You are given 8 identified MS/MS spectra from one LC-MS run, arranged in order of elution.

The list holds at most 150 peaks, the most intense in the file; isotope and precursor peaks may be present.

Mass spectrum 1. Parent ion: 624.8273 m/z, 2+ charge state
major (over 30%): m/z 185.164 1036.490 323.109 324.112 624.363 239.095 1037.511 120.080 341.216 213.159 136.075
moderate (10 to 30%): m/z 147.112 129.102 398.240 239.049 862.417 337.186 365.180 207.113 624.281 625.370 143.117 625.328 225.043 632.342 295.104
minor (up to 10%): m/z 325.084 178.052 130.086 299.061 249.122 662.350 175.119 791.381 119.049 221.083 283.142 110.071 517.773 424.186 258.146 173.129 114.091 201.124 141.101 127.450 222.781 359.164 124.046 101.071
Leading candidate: IVSSAEYTGPPK 0.99
Chemical formula: C56H89N13O19; Calculated mass: 1247.6398 Da; Error: +0.2 ppm
Peaks accounted for:
- 185.164: a2
- 1036.490: y10
- 341.216: y3
- 213.159: b2
- 136.075: imm(Y)
- 147.112: y1
- 129.102: y1-H2O
- 398.240: y4
- 862.417: y8
- 130.086: y1-NH3
- 662.350: y6
- 791.381: y7

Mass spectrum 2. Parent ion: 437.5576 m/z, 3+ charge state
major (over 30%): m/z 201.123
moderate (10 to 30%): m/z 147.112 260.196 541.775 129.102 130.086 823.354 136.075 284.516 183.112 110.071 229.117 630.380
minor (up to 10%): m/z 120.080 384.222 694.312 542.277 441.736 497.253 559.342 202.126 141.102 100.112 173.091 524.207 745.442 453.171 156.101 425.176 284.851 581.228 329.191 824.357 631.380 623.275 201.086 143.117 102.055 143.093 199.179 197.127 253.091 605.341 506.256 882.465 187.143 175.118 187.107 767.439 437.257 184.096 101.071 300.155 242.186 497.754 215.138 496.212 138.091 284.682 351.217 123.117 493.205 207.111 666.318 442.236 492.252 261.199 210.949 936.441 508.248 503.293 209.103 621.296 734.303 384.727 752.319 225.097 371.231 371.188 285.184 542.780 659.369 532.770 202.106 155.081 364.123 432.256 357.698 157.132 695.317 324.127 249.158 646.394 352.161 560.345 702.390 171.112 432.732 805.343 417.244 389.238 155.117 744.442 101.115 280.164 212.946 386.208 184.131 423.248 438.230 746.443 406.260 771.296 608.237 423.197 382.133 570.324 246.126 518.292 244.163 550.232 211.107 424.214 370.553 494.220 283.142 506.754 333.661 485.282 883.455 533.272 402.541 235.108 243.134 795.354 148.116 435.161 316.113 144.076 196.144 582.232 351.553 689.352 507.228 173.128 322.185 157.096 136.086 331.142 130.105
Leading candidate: DLAEDHAGIEIK 0.99
Chemical formula: C56H91N15O21; Calculated mass: 1309.6514 Da; Error: -0.3 ppm
Peaks accounted for:
- 201.123: a2
- 147.112: y1
- 260.196: y2
- 541.775: y10++
- 129.102: y1-H2O
- 130.086: y1-NH3
- 110.071: imm(H)
- 229.117: b2
- 630.380: y6
- 384.222: y7++
- 542.277: y10++ isotope
- 441.736: y8++
- 497.253: y9-H2O++
- 559.342: y5
- 202.126: a2 isotope
- 173.091: internal-AE-CO
- 453.171: internal-AEDH
- 631.380: y6 isotope
- 201.086: internal-AE
- 143.117: internal-GI-CO
- 102.055: imm(E)
- 253.091: internal-DH
- 506.256: y9++
- 882.465: y8
- 767.439: y7
- 300.155: b3
- 242.186: y2-H2O
- 497.754: y9-H2O++ isotope
- 215.138: internal-IE-CO
- 442.236: y8++ isotope
- 261.199: y2 isotope
- 209.103: internal-HA
- 734.303: b7-H2O
- 384.727: y7++ isotope
- 752.319: b7
- 225.097: internal-DH-CO
- 371.231: y3-H2O
- 371.188: internal-AGIE
- 542.780: y10++ 2nd isotope
- 532.770: y10-H2O++
- 364.123: internal-EDH-H2O
- 324.127: internal-DHA
- 560.345: y5 isotope
- 171.112: internal-GI
- 432.732: y8-H2O++
- 389.238: y3
- 382.133: internal-EDH
- 211.107: b2-H2O
- 506.754: y9++ isotope
- 533.272: y10-H2O++ isotope
- 243.134: internal-IE
- 148.116: y1 isotope
- 316.113: internal-AED
- 130.105: y1-H2O isotope

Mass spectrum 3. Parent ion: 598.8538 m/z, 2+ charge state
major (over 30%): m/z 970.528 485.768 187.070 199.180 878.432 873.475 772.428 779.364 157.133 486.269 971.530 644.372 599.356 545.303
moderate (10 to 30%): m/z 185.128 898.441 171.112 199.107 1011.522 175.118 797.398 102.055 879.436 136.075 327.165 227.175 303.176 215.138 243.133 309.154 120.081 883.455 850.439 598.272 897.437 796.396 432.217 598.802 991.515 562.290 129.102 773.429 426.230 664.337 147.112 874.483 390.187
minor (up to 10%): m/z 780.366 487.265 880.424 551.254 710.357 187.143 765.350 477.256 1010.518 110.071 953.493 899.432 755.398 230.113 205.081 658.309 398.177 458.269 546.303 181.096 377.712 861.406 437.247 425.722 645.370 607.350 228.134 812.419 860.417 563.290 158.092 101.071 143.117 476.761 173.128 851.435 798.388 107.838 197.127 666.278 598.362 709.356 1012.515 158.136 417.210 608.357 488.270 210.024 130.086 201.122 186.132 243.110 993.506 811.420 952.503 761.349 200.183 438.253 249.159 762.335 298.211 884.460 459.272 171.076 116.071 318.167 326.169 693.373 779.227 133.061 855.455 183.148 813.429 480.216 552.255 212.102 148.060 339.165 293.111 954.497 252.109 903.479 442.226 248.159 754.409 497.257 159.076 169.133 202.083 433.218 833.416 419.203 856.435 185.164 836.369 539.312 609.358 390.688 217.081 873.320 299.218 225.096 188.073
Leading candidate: IIPTQVLEQR 0.99
Chemical formula: C53H93N15O16; Calculated mass: 1195.6925 Da; Error: +0.5 ppm
Peaks accounted for:
- 970.528: y8
- 485.768: y8++
- 199.180: a2
- 873.475: y7
- 772.428: y6
- 486.269: y8++ isotope
- 971.530: y8 isotope
- 644.372: y5
- 545.303: y4
- 175.118: y1
- 102.055: imm(E)
- 327.165: internal-PTQ
- 227.175: b2
- 303.176: y2
- 309.154: internal-PTQ-H2O
- 432.217: y3
- 773.429: y6 isotope
- 426.230: internal-PTQV
- 874.483: y7 isotope
- 477.256: y8-NH3++
- 953.493: y8-NH3
- 755.398: y6-NH3
- 546.303: y4 isotope
- 377.712: y6-H2O++
- 645.370: y5 isotope
- 158.092: y1-NH3
- 101.071: imm(Q)
- 476.761: y8-H2O++
- 200.183: a2 isotope
- 954.497: y8-NH3 isotope
- 433.218: y3 isotope

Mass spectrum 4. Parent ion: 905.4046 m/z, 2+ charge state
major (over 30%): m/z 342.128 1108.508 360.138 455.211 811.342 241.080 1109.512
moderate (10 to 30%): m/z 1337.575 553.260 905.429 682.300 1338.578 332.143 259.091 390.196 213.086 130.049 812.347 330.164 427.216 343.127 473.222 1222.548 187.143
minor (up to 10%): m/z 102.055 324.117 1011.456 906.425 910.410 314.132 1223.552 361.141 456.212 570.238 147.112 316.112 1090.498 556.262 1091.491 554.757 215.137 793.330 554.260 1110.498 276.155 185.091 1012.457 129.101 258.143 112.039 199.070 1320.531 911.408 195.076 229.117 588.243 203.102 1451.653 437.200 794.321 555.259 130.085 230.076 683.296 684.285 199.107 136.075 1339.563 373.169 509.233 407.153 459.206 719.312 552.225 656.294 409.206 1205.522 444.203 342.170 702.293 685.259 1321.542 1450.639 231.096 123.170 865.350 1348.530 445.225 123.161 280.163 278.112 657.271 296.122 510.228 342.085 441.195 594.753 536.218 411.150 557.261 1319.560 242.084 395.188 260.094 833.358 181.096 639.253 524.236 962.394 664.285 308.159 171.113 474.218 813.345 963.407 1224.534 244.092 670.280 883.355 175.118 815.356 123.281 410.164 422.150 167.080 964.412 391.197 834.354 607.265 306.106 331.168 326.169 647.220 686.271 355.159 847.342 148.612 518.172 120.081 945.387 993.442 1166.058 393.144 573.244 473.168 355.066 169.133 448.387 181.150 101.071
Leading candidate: (ac)-SETIDNPTVEEYNEK 0.99
Chemical formula: C76H116N18O33; Calculated mass: 1808.7952 Da; Error: -0.3 ppm
Peaks accounted for:
- 342.128: b3-H2O
- 1108.508: y9
- 360.138: b3
- 455.211: b4-H2O
- 811.342: y6
- 241.080: b2-H2O
- 1109.512: y9 isotope
- 1337.575: y11
- 553.260: y4
- 682.300: y5
- 1338.578: y11 isotope
- 332.143: a3
- 259.091: b2
- 390.196: y3
- 130.049: b1
- 812.347: y6 isotope
- 330.164: internal-TID
- 427.216: internal-PTVE
- 343.127: b3-H2O isotope
- 473.222: b4
- 1222.548: y10
- 187.143: internal-TI-CO
- 102.055: a1
- 1011.456: y8
- 910.410: y7
- 1223.552: y10 isotope
- 361.141: b3 isotope
- 456.212: b4-H2O isotope
- 570.238: b5-H2O
- 147.112: y1
- 1090.498: y9-H2O
- 556.262: internal-PTVEE
- 554.757: y9++
- 215.137: internal-TI
- 793.330: y6-H2O
- 554.260: y4 isotope
- 1110.498: b10-H2O
- 276.155: y2
- 1012.457: y8 isotope
- 129.101: y1-H2O
- 258.143: y2-H2O
- 911.408: y7 isotope
- 229.117: internal-ID
- 588.243: b5
- 794.321: y6-NH3
- 555.259: y9++ isotope
- 130.085: y1-NH3
- 230.076: internal-DN
- 684.285: b6-H2O
- 199.107: internal-PT
- 136.075: imm(Y)
- 373.169: y3-NH3
- 407.153: internal-EYN
- 459.206: internal-ETID
- 1205.522: y10-NH3
- 444.203: internal-TIDN
- 702.293: b6
- 685.259: b6-NH3
- 231.096: a2
- 445.225: a4
- 278.112: internal-YN
- 557.261: internal-PTVEE isotope
- 1319.560: y11-H2O
- 242.084: b2-H2O isotope
- 260.094: b2 isotope
- 181.096: internal-PT-H2O
- 664.285: y5-H2O
- 171.113: internal-PT-CO
- 813.345: y6 2nd isotope
- 244.092: internal-NE
- 883.355: b8-NH3
- 391.197: y3 isotope
- 331.168: internal-TID isotope
- 993.442: y8-H2O

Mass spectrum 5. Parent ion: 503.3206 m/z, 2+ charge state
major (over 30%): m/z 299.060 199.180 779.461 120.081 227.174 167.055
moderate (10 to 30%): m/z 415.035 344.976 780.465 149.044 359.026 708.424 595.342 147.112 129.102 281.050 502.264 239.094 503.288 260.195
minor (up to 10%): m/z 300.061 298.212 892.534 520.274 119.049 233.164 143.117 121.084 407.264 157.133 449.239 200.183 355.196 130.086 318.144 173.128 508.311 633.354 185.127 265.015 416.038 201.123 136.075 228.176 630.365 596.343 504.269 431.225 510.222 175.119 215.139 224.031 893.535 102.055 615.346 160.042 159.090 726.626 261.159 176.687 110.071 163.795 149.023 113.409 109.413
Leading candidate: LLALSTFIK 0.99
Chemical formula: C49H84N10O12; Calculated mass: 1004.6270 Da; Error: -0.4 ppm
Peaks accounted for:
- 199.180: a2
- 779.461: y7
- 120.081: imm(F)
- 227.174: b2
- 780.465: y7 isotope
- 708.424: y6
- 595.342: y5
- 147.112: y1
- 129.102: y1-H2O
- 260.195: y2
- 298.212: b3
- 233.164: internal-FI-CO
- 121.084: imm(F) isotope
- 407.264: y3
- 157.133: internal-LA-CO
- 449.239: internal-LSTF
- 200.183: a2 isotope
- 130.086: y1-NH3
- 173.128: internal-LS-CO
- 508.311: y4
- 185.127: internal-LA
- 201.123: internal-LS
- 228.176: b2 isotope
- 596.343: y5 isotope
- 261.159: internal-FI

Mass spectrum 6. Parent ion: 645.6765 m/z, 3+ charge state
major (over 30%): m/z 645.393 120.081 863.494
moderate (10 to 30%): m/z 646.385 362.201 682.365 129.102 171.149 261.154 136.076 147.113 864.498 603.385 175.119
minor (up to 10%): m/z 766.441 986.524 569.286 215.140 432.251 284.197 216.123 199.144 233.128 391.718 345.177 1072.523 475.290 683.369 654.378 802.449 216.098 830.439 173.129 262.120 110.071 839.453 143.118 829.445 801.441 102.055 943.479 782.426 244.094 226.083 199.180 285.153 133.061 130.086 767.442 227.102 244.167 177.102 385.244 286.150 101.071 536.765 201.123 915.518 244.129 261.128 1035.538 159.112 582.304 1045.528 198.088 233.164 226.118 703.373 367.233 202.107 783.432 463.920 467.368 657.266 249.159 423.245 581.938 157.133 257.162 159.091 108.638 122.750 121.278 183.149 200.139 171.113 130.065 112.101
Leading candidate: REPWLFNEPYTTIIR 0.99
Chemical formula: C91H135N23O24; Calculated mass: 1934.0050 Da; Error: +1.4 ppm
Peaks accounted for:
- 120.081: imm(F)
- 863.494: y7
- 682.365: b5
- 136.076: imm(Y)
- 864.498: y7 isotope
- 603.385: y5
- 175.119: y1
- 766.441: y6
- 569.286: b4
- 432.251: y7++
- 1072.523: b8
- 683.369: b5 isotope
- 829.445: b6
- 801.441: a6
- 102.055: imm(E)
- 943.479: b7
- 767.442: y6 isotope
- 286.150: b2
- 536.765: b8++
- 423.245: y7-H2O++
- 159.091: imm(W)

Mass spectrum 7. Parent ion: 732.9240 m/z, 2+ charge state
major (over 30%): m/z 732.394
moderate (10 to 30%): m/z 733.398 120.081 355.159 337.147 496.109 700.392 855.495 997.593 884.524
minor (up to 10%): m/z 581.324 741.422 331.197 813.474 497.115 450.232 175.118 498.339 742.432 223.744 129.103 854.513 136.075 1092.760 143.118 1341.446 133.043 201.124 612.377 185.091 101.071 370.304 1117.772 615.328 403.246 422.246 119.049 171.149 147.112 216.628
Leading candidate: (pyro)-QAATILALGIQASPK 0.99
Chemical formula: C66H113N17O20; Calculated mass: 1463.8348 Da; Error: -0.9 ppm
Peaks accounted for:
- 355.159: b4
- 337.147: b4-H2O
- 700.392: y7
- 997.593: y10
- 884.524: y9
- 581.324: b6
- 331.197: y3
- 813.474: y8
- 450.232: b5-H2O
- 129.103: y1-H2O
- 185.091: internal-SP
- 101.071: imm(Q)
- 147.112: y1

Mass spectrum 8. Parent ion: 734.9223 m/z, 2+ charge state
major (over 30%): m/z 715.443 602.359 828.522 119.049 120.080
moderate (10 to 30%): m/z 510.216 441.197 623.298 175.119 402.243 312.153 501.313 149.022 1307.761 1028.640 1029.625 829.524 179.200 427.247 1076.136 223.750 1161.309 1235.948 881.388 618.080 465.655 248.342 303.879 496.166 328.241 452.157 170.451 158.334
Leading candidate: (pyro)-QSLESLLITVVQR 0.99
Chemical formula: C65H113N17O21; Calculated mass: 1467.8297 Da; Error: +0.2 ppm
Peaks accounted for:
- 715.443: y6
- 602.359: y5
- 828.522: y7
- 510.216: b5-H2O
- 441.197: b4
- 623.298: b6-H2O
- 175.119: y1
- 402.243: y3
- 312.153: b3
- 501.313: y4
- 1028.640: y9
- 829.524: y7 isotope

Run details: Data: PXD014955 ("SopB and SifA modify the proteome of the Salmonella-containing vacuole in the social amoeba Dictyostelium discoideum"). Organisms in this study: Dictyostelium discoideum and Salmonella enterica subsp. enterica serovar Typhimurium str. 14028S. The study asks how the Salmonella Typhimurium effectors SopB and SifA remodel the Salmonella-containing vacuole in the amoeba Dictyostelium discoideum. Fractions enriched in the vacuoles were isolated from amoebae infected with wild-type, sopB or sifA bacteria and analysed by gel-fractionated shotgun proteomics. Sample conditions: fraction: gel slice 3. The protease used was trypsin. Spectra were recorded on Q Exactive using HCD fragmentation.